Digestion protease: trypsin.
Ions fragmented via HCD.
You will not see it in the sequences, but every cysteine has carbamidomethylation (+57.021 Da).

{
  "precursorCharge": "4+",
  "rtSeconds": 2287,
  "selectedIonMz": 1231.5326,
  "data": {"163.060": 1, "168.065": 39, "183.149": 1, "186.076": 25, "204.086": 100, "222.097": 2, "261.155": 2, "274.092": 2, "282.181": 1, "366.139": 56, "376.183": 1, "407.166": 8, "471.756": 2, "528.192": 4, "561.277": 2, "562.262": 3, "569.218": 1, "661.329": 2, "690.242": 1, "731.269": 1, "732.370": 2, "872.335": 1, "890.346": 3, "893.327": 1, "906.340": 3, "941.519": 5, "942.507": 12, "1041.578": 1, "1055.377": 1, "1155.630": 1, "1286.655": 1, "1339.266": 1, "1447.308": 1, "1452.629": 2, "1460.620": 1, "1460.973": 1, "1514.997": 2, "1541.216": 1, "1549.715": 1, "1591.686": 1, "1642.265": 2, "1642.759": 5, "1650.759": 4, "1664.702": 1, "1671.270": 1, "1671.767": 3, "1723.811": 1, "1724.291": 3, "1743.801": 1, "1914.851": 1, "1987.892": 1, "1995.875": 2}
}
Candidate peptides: not identified
Observed mass: 4922.101 Da